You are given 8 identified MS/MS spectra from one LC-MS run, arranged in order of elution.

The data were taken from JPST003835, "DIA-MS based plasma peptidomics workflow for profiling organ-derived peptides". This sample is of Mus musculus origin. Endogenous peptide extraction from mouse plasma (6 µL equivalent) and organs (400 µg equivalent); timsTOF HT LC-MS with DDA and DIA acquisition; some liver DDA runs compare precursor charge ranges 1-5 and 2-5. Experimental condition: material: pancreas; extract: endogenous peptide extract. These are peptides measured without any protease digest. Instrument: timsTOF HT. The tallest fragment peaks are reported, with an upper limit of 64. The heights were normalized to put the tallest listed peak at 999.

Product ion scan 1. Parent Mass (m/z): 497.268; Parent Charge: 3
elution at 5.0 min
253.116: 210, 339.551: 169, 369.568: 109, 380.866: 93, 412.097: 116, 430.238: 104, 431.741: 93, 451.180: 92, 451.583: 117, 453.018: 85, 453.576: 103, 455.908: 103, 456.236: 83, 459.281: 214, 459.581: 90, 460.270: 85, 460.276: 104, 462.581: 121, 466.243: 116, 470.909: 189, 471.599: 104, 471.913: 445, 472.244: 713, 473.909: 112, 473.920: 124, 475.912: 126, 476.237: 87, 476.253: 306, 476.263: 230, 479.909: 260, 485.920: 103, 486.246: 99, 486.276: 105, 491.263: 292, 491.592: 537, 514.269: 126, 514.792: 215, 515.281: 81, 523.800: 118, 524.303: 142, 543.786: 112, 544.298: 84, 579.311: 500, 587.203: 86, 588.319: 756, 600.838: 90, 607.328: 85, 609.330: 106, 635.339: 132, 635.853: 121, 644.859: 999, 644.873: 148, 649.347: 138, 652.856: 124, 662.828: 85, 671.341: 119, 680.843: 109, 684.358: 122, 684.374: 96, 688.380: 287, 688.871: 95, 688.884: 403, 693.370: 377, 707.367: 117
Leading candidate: NSLEEAKKKKEDA, 0.99
Modifications: none; Formula: C62H108N18O24; Monoisotopic mass: 1488.7784 Da; Bond coverage: 6 of 12; Protein's organism: Mus musculus; Order not shown by the fragments: A6-K9, K10-A13
Interpreted peaks:
253.116: 210 = unassigned, 339.551: 169 = unassigned, 369.568: 109 = unassigned, 380.866: 93 = unassigned, 412.097: 116 = unassigned, 430.238: 104 = unassigned, 431.741: 93 = unassigned, 451.180: 92 = unassigned, 451.583: 117 = unassigned, 453.018: 85 = unassigned, 453.576: 103 = unassigned, 455.908: 103 = unassigned, 456.236: 83 = unassigned, 459.281: 214 = y8 2+, 459.581: 90 = unassigned, 460.270: 85 = unassigned, 460.276: 104 = unassigned, 462.581: 121 = unassigned, 466.243: 116 = unassigned, 470.909: 189 = unassigned, 471.599: 104 = unassigned, 471.913: 445 = unassigned, 472.244: 713 = unassigned, 473.909: 112 = unassigned, 473.920: 124 = unassigned, 475.912: 126 = unassigned, 476.237: 87 = unassigned, 476.253: 306 = unassigned, 476.263: 230 = unassigned, 479.909: 260 = unassigned, 485.920: 103 = unassigned, 486.246: 99 = unassigned, 486.276: 105 = unassigned, 491.263: 292 = precursor-H2O 3+, 491.592: 537 = precursor-NH3 3+, 514.269: 126 = unassigned, 514.792: 215 = b9 2+, 515.281: 81 = y9-NH3 2+, 523.800: 118 = y9 2+, 524.303: 142 = y9 2+ isotope, 543.786: 112 = unassigned, 544.298: 84 = unassigned, 579.311: 500 = y10-H2O 2+, 587.203: 86 = unassigned, 588.319: 756 = y10 2+, 600.838: 90 = unassigned, 607.328: 85 = unassigned, 609.330: 106 = unassigned, 635.339: 132 = unassigned, 635.853: 121 = y11-H2O 2+, 644.859: 999 = y11 2+, 644.873: 148 = unassigned, 649.347: 138 = unassigned, 652.856: 124 = unassigned, 662.828: 85 = unassigned, 671.341: 119 = unassigned, 680.843: 109 = unassigned, 684.358: 122 = unassigned, 684.374: 96 = unassigned, 688.380: 287 = y12 2+, 688.871: 95 = unassigned, 688.884: 403 = y12 2+ isotope, 693.370: 377 = unassigned, 707.367: 117 = unassigned

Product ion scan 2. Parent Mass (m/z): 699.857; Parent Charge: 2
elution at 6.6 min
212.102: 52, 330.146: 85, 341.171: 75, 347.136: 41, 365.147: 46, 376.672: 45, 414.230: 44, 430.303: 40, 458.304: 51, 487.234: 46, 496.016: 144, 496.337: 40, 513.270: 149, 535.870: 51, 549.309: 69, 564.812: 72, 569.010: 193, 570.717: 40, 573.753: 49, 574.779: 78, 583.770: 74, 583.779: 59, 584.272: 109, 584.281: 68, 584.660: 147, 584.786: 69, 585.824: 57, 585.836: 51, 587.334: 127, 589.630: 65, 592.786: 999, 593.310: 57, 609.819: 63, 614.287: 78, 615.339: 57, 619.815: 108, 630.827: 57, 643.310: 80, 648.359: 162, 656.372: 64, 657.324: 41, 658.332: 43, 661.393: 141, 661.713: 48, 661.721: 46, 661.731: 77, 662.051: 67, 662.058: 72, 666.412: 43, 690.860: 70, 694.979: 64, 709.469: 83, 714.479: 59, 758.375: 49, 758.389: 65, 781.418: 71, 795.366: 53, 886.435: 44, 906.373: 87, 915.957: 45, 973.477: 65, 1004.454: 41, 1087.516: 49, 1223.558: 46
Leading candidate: ITPNSGATGNNAGPK, 0.99
Modifications: none; Formula: C57H95N19O22; Monoisotopic mass: 1397.6899 Da; Bond coverage: 7 of 14; Protein's organism: Mus musculus; Order not shown by the fragments: G6-A7, G9-K15
Interpreted peaks:
212.102: 52 = unassigned, 330.146: 85 = unassigned, 341.171: 75 = unassigned, 347.136: 41 = unassigned, 365.147: 46 = unassigned, 376.672: 45 = unassigned, 414.230: 44 = unassigned, 430.303: 40 = unassigned, 458.304: 51 = unassigned, 487.234: 46 = y11 2+, 496.016: 144 = unassigned, 496.337: 40 = unassigned, 513.270: 149 = b5, 535.870: 51 = unassigned, 549.309: 69 = unassigned, 564.812: 72 = unassigned, 569.010: 193 = unassigned, 570.717: 40 = unassigned, 573.753: 49 = unassigned, 574.779: 78 = unassigned, 583.770: 74 = unassigned, 583.779: 59 = y13-H2O 2+, 584.272: 109 = y13-NH3 2+, 584.281: 68 = y13-H2O 2+ isotope, 584.660: 147 = unassigned, 584.786: 69 = y13-H2O 2+ 2nd isotope, 585.824: 57 = unassigned, 585.836: 51 = unassigned, 587.334: 127 = unassigned, 589.630: 65 = unassigned, 592.786: 999 = y13 2+, 593.310: 57 = unassigned, 609.819: 63 = unassigned, 614.287: 78 = unassigned, 615.339: 57 = unassigned, 619.815: 108 = unassigned, 630.827: 57 = unassigned, 643.310: 80 = y14 2+, 648.359: 162 = unassigned, 656.372: 64 = unassigned, 657.324: 41 = y7, 658.332: 43 = unassigned, 661.393: 141 = unassigned, 661.713: 48 = unassigned, 661.721: 46 = unassigned, 661.731: 77 = unassigned, 662.051: 67 = unassigned, 662.058: 72 = unassigned, 666.412: 43 = unassigned, 690.860: 70 = precursor-H2O 2+, 694.979: 64 = unassigned, 709.469: 83 = unassigned, 714.479: 59 = unassigned, 758.375: 49 = y8, 758.389: 65 = unassigned, 781.418: 71 = unassigned, 795.366: 53 = unassigned, 886.435: 44 = y10, 906.373: 87 = unassigned, 915.957: 45 = unassigned, 973.477: 65 = y11, 1004.454: 41 = unassigned, 1087.516: 49 = y12, 1223.558: 46 = unassigned

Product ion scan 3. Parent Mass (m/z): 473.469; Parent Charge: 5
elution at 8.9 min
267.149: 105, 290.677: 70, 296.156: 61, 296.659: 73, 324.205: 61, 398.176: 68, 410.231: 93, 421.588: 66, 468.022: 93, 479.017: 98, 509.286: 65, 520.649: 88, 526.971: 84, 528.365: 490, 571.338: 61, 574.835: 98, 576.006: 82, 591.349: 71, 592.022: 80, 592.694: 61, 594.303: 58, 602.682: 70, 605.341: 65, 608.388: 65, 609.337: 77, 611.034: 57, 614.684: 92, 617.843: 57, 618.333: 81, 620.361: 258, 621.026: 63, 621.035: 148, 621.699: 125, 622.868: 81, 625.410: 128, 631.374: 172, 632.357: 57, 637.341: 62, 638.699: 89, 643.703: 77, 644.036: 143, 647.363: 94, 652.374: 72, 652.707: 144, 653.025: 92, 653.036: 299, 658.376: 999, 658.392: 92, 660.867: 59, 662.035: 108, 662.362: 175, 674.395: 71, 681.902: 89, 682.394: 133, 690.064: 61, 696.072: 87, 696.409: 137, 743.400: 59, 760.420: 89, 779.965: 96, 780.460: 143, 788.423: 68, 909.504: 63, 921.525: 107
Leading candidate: YGGLNSGRPVTPPRTANPPKKR, 0.90
Modifications: none; Formula: C103H171N35O29; Monoisotopic mass: 2362.2982 Da; Bond coverage: 9 of 21; Protein's organism: Mus musculus; Order not shown by the fragments: Y1-G3, G7-R8, P9-V10, P12-N17, P19-R22
Interpreted peaks:
267.149: 105 = unassigned, 290.677: 70 = unassigned, 296.156: 61 = unassigned, 296.659: 73 = unassigned, 324.205: 61 = unassigned, 398.176: 68 = unassigned, 410.231: 93 = unassigned, 421.588: 66 = unassigned, 468.022: 93 = unassigned, 479.017: 98 = unassigned, 509.286: 65 = unassigned, 520.649: 88 = unassigned, 526.971: 84 = unassigned, 528.365: 490 = y4, 571.338: 61 = unassigned, 574.835: 98 = unassigned, 576.006: 82 = unassigned, 591.349: 71 = y16 3+, 592.022: 80 = unassigned, 592.694: 61 = unassigned, 594.303: 58 = unassigned, 602.682: 70 = unassigned, 605.341: 65 = unassigned, 608.388: 65 = y5-NH3, 609.337: 77 = unassigned, 611.034: 57 = unassigned, 614.684: 92 = unassigned, 617.843: 57 = unassigned, 618.333: 81 = unassigned, 620.361: 258 = y17 3+, 621.026: 63 = unassigned, 621.035: 148 = unassigned, 621.699: 125 = unassigned, 622.868: 81 = y11-NH3 2+, 625.410: 128 = y5, 631.374: 172 = y11 2+, 632.357: 57 = unassigned, 637.341: 62 = internal PPRTAN, 638.699: 89 = unassigned, 643.703: 77 = unassigned, 644.036: 143 = unassigned, 647.363: 94 = unassigned, 652.374: 72 = unassigned, 652.707: 144 = unassigned, 653.025: 92 = unassigned, 653.036: 299 = unassigned, 658.376: 999 = y18 3+, 658.392: 92 = unassigned, 660.867: 59 = unassigned, 662.035: 108 = unassigned, 662.362: 175 = unassigned, 674.395: 71 = unassigned, 681.902: 89 = y12 2+, 682.394: 133 = unassigned, 690.064: 61 = unassigned, 696.072: 87 = y19 3+, 696.409: 137 = y19 3+ isotope, 743.400: 59 = unassigned, 760.420: 89 = unassigned, 779.965: 96 = y14 2+, 780.460: 143 = y14 2+ isotope, 788.423: 68 = unassigned, 909.504: 63 = unassigned, 921.525: 107 = y17-NH3 2+

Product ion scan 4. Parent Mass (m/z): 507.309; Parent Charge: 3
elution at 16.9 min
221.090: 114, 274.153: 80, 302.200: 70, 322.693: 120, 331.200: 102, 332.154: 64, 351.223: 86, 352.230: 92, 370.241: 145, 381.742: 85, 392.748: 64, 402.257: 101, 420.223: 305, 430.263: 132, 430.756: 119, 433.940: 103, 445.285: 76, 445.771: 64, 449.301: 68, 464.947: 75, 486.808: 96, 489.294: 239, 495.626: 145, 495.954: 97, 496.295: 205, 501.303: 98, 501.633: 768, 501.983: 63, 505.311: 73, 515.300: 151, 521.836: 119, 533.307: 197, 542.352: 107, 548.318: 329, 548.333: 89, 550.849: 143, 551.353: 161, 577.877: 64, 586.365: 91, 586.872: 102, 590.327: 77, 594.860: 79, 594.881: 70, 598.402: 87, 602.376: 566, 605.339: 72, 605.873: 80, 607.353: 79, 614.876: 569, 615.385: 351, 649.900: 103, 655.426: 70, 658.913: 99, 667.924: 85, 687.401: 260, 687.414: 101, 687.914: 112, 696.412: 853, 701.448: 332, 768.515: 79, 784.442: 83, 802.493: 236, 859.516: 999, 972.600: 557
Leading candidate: KYGAKLGTVIRKW, 0.99
Modifications: none; Formula: C72H118N20O16; Monoisotopic mass: 1518.9035 Da; Bond coverage: 10 of 12; Order not shown by the fragments: R11-W13
Interpreted peaks:
221.090: 114 = internal YG, 274.153: 80 = b2-H2O, 302.200: 70 = unassigned, 322.693: 120 = b6-NH3 2+, 331.200: 102 = b6 2+, 332.154: 64 = b3-NH3, 351.223: 86 = y5 2+, 352.230: 92 = unassigned, 370.241: 145 = unassigned, 381.742: 85 = unassigned, 392.748: 64 = y6-H2O 2+, 402.257: 101 = unassigned, 420.223: 305 = b4, 430.263: 132 = y7 2+, 430.756: 119 = unassigned, 433.940: 103 = unassigned, 445.285: 76 = unassigned, 445.771: 64 = unassigned, 449.301: 68 = unassigned, 464.947: 75 = unassigned, 486.808: 96 = y8 2+, 489.294: 239 = y3, 495.626: 145 = unassigned, 495.954: 97 = unassigned, 496.295: 205 = unassigned, 501.303: 98 = precursor-H2O 3+, 501.633: 768 = precursor-NH3 3+, 501.983: 63 = unassigned, 505.311: 73 = unassigned, 515.300: 151 = unassigned, 521.836: 119 = unassigned, 533.307: 197 = unassigned, 542.352: 107 = unassigned, 548.318: 329 = b5, 548.333: 89 = unassigned, 550.849: 143 = y9 2+, 551.353: 161 = y9 2+ isotope, 577.877: 64 = unassigned, 586.365: 91 = y10 2+, 586.872: 102 = y10 2+ isotope, 590.327: 77 = unassigned, 594.860: 79 = unassigned, 594.881: 70 = unassigned, 598.402: 87 = unassigned, 602.376: 566 = y4, 605.339: 72 = unassigned, 605.873: 80 = y11-H2O 2+, 607.353: 79 = unassigned, 614.876: 569 = y11 2+, 615.385: 351 = unassigned, 649.900: 103 = b12-NH3 2+, 655.426: 70 = unassigned, 658.913: 99 = unassigned, 667.924: 85 = unassigned, 687.401: 260 = y12-H2O 2+, 687.414: 101 = unassigned, 687.914: 112 = unassigned, 696.412: 853 = y12 2+, 701.448: 332 = y5, 768.515: 79 = unassigned, 784.442: 83 = unassigned, 802.493: 236 = y6, 859.516: 999 = y7, 972.600: 557 = y8

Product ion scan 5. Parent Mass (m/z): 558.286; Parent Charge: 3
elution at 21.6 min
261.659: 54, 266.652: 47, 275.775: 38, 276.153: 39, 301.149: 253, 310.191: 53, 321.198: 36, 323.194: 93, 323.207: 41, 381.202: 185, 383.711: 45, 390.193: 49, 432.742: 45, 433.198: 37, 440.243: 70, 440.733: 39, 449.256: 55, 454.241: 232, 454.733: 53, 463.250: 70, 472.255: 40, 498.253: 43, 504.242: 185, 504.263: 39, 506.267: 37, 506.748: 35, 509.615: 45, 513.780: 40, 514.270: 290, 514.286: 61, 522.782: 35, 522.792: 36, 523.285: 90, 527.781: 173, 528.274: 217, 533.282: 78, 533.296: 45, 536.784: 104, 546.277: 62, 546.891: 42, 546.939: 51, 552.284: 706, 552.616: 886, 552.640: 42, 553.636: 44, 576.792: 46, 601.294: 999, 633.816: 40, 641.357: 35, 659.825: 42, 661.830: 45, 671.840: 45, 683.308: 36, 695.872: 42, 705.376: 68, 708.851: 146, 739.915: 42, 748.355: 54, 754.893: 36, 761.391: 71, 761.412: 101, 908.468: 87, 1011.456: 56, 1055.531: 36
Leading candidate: QKVGHLDFFPNGGKE, 0.90
Modifications: none; Formula: C76H113N21O22; Monoisotopic mass: 1671.8369 Da; Bond coverage: 6 of 14; Protein's organism: Mus musculus; Order not shown by the fragments: Q1-K2, V3-F8, K14-E15
Interpreted peaks:
261.659: 54 = unassigned, 266.652: 47 = b5-H2O 2+, 275.775: 38 = unassigned, 276.153: 39 = y2, 301.149: 253 = y6 2+, 310.191: 53 = unassigned, 321.198: 36 = unassigned, 323.194: 93 = b6-H2O 2+, 323.207: 41 = unassigned, 381.202: 185 = b7-NH3 2+, 383.711: 45 = unassigned, 390.193: 49 = y4, 432.742: 45 = unassigned, 433.198: 37 = unassigned, 440.243: 70 = unassigned, 440.733: 39 = unassigned, 449.256: 55 = unassigned, 454.241: 232 = b8-H2O 2+, 454.733: 53 = b8-NH3 2+, 463.250: 70 = b8 2+, 472.255: 40 = unassigned, 498.253: 43 = unassigned, 504.242: 185 = y5, 504.263: 39 = unassigned, 506.267: 37 = unassigned, 506.748: 35 = unassigned, 509.615: 45 = unassigned, 513.780: 40 = unassigned, 514.270: 290 = unassigned, 514.286: 61 = unassigned, 522.782: 35 = unassigned, 522.792: 36 = unassigned, 523.285: 90 = unassigned, 527.781: 173 = b9-H2O 2+, 528.274: 217 = b9-NH3 2+, 533.282: 78 = b5-NH3, 533.296: 45 = unassigned, 536.784: 104 = b9 2+, 546.277: 62 = unassigned, 546.891: 42 = unassigned, 546.939: 51 = unassigned, 552.284: 706 = precursor-H2O 3+, 552.616: 886 = precursor-NH3 3+, 552.640: 42 = unassigned, 553.636: 44 = unassigned, 576.792: 46 = b10-NH3 2+, 601.294: 999 = y6, 633.816: 40 = b11-NH3 2+, 641.357: 35 = unassigned, 659.825: 42 = unassigned, 661.830: 45 = b12-H2O 2+, 671.840: 45 = unassigned, 683.308: 36 = unassigned, 695.872: 42 = unassigned, 705.376: 68 = unassigned, 708.851: 146 = y13 2+, 739.915: 42 = unassigned, 748.355: 54 = y7, 754.893: 36 = b14-NH3 2+, 761.391: 71 = b7-NH3, 761.412: 101 = unassigned, 908.468: 87 = b8-NH3, 1011.456: 56 = unassigned, 1055.531: 36 = b9-NH3

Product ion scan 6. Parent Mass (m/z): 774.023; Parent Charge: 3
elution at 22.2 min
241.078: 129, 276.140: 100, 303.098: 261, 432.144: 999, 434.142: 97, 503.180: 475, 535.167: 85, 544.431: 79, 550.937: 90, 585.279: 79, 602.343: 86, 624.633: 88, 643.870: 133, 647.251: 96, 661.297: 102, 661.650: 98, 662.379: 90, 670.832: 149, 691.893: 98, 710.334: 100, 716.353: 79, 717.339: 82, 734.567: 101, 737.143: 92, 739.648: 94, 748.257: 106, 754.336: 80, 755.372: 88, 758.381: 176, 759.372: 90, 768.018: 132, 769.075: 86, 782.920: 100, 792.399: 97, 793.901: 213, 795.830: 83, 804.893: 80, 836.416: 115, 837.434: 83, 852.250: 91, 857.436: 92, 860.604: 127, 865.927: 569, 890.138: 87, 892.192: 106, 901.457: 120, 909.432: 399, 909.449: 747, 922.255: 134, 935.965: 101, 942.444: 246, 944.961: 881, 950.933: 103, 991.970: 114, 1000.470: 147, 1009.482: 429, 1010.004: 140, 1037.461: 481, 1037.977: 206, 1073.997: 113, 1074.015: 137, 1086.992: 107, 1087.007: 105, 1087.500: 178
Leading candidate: (+42.01)-MEEASGSAGNDRVRNLQSEVE, 0.90
Modifications: acetylation on the N-terminus; Formula: C91H150N30O39S; Monoisotopic mass: 2319.0397 Da; Bond coverage: 9 of 20; Protein's organism: Mus musculus; Order not shown by the fragments: G6-S7, G9-E19
Interpreted peaks:
241.078: 129 = unassigned, 276.140: 100 = unassigned, 303.098: 261 = b2, 432.144: 999 = b3, 434.142: 97 = unassigned, 503.180: 475 = b4, 535.167: 85 = unassigned, 544.431: 79 = unassigned, 550.937: 90 = unassigned, 585.279: 79 = unassigned, 602.343: 86 = unassigned, 624.633: 88 = unassigned, 643.870: 133 = unassigned, 647.251: 96 = unassigned, 661.297: 102 = unassigned, 661.650: 98 = unassigned, 662.379: 90 = unassigned, 670.832: 149 = unassigned, 691.893: 98 = unassigned, 710.334: 100 = unassigned, 716.353: 79 = unassigned, 717.339: 82 = unassigned, 734.567: 101 = unassigned, 737.143: 92 = unassigned, 739.648: 94 = unassigned, 748.257: 106 = unassigned, 754.336: 80 = unassigned, 755.372: 88 = unassigned, 758.381: 176 = y13 2+, 759.372: 90 = unassigned, 768.018: 132 = precursor-H2O 3+, 769.075: 86 = unassigned, 782.920: 100 = unassigned, 792.399: 97 = unassigned, 793.901: 213 = y14 2+, 795.830: 83 = unassigned, 804.893: 80 = unassigned, 836.416: 115 = unassigned, 837.434: 83 = unassigned, 852.250: 91 = unassigned, 857.436: 92 = unassigned, 860.604: 127 = unassigned, 865.927: 569 = y16 2+, 890.138: 87 = unassigned, 892.192: 106 = unassigned, 901.457: 120 = unassigned, 909.432: 399 = unassigned, 909.449: 747 = y17 2+, 922.255: 134 = unassigned, 935.965: 101 = y18-H2O 2+, 942.444: 246 = unassigned, 944.961: 881 = y18 2+, 950.933: 103 = unassigned, 991.970: 114 = unassigned, 1000.470: 147 = y19-H2O 2+, 1009.482: 429 = y19 2+, 1010.004: 140 = unassigned, 1037.461: 481 = b19 2+, 1037.977: 206 = unassigned, 1073.997: 113 = y20 2+, 1074.015: 137 = unassigned, 1086.992: 107 = unassigned, 1087.007: 105 = b20 2+, 1087.500: 178 = b20 2+ isotope

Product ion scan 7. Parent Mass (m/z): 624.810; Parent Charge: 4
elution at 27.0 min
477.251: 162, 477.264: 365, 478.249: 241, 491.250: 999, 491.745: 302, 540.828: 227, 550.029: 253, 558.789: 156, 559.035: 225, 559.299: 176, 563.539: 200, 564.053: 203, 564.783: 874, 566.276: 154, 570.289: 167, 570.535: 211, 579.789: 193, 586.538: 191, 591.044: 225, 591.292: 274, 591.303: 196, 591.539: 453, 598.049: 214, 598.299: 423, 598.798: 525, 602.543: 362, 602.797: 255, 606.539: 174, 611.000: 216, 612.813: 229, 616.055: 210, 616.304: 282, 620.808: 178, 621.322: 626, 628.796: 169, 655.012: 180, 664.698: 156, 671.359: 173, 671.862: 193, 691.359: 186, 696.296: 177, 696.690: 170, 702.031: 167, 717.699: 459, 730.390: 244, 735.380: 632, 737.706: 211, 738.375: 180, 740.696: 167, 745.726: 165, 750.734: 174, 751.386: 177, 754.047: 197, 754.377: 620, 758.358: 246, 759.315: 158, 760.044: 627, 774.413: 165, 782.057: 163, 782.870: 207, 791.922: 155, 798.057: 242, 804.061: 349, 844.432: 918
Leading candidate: ERPVFTNHFLVELHKDGEEEA, 0.99
Modifications: none; Formula: C111H166N30O36; Monoisotopic mass: 2495.2081 Da; Bond coverage: 10 of 20; Protein's organism: Mus musculus; Order not shown by the fragments: E1-R2, P3-T6, V11-E12, H14-D16, G17-E19, E20-A21
Interpreted peaks:
477.251: 162 = unassigned, 477.264: 365 = unassigned, 478.249: 241 = unassigned, 491.250: 999 = b8 2+, 491.745: 302 = unassigned, 540.828: 227 = unassigned, 550.029: 253 = unassigned, 558.789: 156 = unassigned, 559.035: 225 = unassigned, 559.299: 176 = unassigned, 563.539: 200 = unassigned, 564.053: 203 = unassigned, 564.783: 874 = b9 2+, 566.276: 154 = unassigned, 570.289: 167 = unassigned, 570.535: 211 = unassigned, 579.789: 193 = unassigned, 586.538: 191 = unassigned, 591.044: 225 = unassigned, 591.292: 274 = unassigned, 591.303: 196 = unassigned, 591.539: 453 = unassigned, 598.049: 214 = unassigned, 598.299: 423 = unassigned, 598.798: 525 = unassigned, 602.543: 362 = unassigned, 602.797: 255 = unassigned, 606.539: 174 = unassigned, 611.000: 216 = unassigned, 612.813: 229 = b10-NH3 2+, 616.055: 210 = unassigned, 616.304: 282 = unassigned, 620.808: 178 = unassigned, 621.322: 626 = b10 2+, 628.796: 169 = unassigned, 655.012: 180 = b16 3+, 664.698: 156 = unassigned, 671.359: 173 = unassigned, 671.862: 193 = unassigned, 691.359: 186 = unassigned, 696.296: 177 = unassigned, 696.690: 170 = unassigned, 702.031: 167 = unassigned, 717.699: 459 = unassigned, 730.390: 244 = b6, 735.380: 632 = b12 2+, 737.706: 211 = y19 3+, 738.375: 180 = unassigned, 740.696: 167 = unassigned, 745.726: 165 = unassigned, 750.734: 174 = unassigned, 751.386: 177 = unassigned, 754.047: 197 = unassigned, 754.377: 620 = unassigned, 758.358: 246 = y13 2+, 759.315: 158 = y7-H2O, 760.044: 627 = b19 3+, 774.413: 165 = unassigned, 782.057: 163 = unassigned, 782.870: 207 = unassigned, 791.922: 155 = b13 2+, 798.057: 242 = unassigned, 804.061: 349 = unassigned, 844.432: 918 = b7

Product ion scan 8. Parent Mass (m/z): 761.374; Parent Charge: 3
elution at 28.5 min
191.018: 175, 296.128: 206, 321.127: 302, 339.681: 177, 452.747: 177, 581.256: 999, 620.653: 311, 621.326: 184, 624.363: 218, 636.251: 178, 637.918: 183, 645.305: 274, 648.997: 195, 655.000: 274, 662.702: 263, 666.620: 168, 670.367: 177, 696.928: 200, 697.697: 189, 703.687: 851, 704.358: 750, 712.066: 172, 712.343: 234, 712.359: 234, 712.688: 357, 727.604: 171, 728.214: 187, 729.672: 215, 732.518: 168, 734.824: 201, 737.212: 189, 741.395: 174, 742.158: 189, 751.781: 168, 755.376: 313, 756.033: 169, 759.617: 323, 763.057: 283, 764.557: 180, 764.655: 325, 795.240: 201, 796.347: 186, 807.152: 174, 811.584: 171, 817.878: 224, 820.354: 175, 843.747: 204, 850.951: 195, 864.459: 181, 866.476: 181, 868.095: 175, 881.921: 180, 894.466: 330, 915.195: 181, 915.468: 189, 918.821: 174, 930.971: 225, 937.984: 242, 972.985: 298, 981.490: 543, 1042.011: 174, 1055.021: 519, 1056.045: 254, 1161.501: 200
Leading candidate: (+42.01)-MFSSSAKIVKPNGEKPDEFE, 0.90
Modifications: acetylation on the N-terminus; Formula: C101H156N24O34S; Monoisotopic mass: 2281.0936 Da; Bond coverage: 8 of 19; Protein's organism: Mus musculus; Order not shown by the fragments: A6-V9, P11-K15, P16-E20
Interpreted peaks:
191.018: 175 = unassigned, 296.128: 206 = unassigned, 321.127: 302 = b2, 339.681: 177 = unassigned, 452.747: 177 = unassigned, 581.256: 999 = y10 2+, 620.653: 311 = unassigned, 621.326: 184 = unassigned, 624.363: 218 = unassigned, 636.251: 178 = y5, 637.918: 183 = unassigned, 645.305: 274 = y11 2+, 648.997: 195 = unassigned, 655.000: 274 = unassigned, 662.702: 263 = unassigned, 666.620: 168 = unassigned, 670.367: 177 = unassigned, 696.928: 200 = unassigned, 697.697: 189 = unassigned, 703.687: 851 = y19 3+, 704.358: 750 = unassigned, 712.066: 172 = unassigned, 712.343: 234 = unassigned, 712.359: 234 = unassigned, 712.688: 357 = unassigned, 727.604: 171 = unassigned, 728.214: 187 = unassigned, 729.672: 215 = unassigned, 732.518: 168 = unassigned, 734.824: 201 = unassigned, 737.212: 189 = unassigned, 741.395: 174 = unassigned, 742.158: 189 = unassigned, 751.781: 168 = unassigned, 755.376: 313 = precursor-H2O 3+, 756.033: 169 = unassigned, 759.617: 323 = unassigned, 763.057: 283 = unassigned, 764.557: 180 = unassigned, 764.655: 325 = unassigned, 795.240: 201 = unassigned, 796.347: 186 = unassigned, 807.152: 174 = unassigned, 811.584: 171 = unassigned, 817.878: 224 = unassigned, 820.354: 175 = unassigned, 843.747: 204 = unassigned, 850.951: 195 = y15 2+, 864.459: 181 = unassigned, 866.476: 181 = unassigned, 868.095: 175 = unassigned, 881.921: 180 = unassigned, 894.466: 330 = y16 2+, 915.195: 181 = unassigned, 915.468: 189 = unassigned, 918.821: 174 = unassigned, 930.971: 225 = unassigned, 937.984: 242 = y17 2+, 972.985: 298 = y18-NH3 2+, 981.490: 543 = y18 2+, 1042.011: 174 = unassigned, 1055.021: 519 = y19 2+, 1056.045: 254 = unassigned, 1161.501: 200 = y10